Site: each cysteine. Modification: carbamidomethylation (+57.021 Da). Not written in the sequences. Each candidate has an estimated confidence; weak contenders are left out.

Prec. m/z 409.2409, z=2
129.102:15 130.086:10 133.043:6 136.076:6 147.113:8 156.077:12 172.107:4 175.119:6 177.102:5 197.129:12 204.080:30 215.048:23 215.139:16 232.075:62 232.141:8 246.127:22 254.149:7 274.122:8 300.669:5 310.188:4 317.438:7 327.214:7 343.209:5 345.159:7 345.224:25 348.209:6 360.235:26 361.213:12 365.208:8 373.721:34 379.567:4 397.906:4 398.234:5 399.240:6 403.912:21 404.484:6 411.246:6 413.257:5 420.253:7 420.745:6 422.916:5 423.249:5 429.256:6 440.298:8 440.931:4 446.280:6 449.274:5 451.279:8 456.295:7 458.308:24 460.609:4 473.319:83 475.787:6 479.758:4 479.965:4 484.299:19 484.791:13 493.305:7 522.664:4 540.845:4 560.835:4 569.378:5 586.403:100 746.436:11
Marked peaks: 129.102 -> y1-H2O | 130.086 -> y1-NH3 | 133.043 -> Imm-C(cam) | 147.113 -> y1 | 204.080 -> a2 | 232.075 -> b2 | 246.127 -> internal CI-CO | 274.122 -> internal CI | 327.214 -> internal IGR | 343.209 -> y3-NH3 | 345.159 -> b3 | 360.235 -> y3 | 365.208 -> y6-NH3^2 | 373.721 -> y6^2 | 440.298 -> internal IIGR | 456.295 -> y4-NH3 | 473.319 -> y4 | 569.378 -> y5-NH3 | 586.403 -> y5 | 746.436 -> y6
Candidate: ACIIGRK (99%)
Chemical formula: C34H64N12O9S
Calculated monoisotopic mass: 816.4640 Da
Precursor error: +4.0 ppm
Cleavages seen: 5 of 6
From protein: BMP-binding endothelial regulator protein (LOC113504659, A0A7E5WRU1)
Measured neutral mass: 816.467 Da

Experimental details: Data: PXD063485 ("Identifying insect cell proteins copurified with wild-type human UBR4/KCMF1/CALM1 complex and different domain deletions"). The sample was obtained from Trichoplusia ni. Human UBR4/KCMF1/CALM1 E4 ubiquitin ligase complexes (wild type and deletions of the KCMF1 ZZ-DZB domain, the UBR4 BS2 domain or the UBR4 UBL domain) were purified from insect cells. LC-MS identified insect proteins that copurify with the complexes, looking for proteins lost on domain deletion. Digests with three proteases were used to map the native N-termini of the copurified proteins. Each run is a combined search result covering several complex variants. The sample: strain: High Five cells; material: purified recombinant human UBR4/KCMF1/CALM1 complex with copurified insect proteins; extract: HisTrap affinity and size-exclusion purification. Protein cleavage by trypsin. Recorded with HCD fragmentation (instrument: Orbitrap Exploris 480).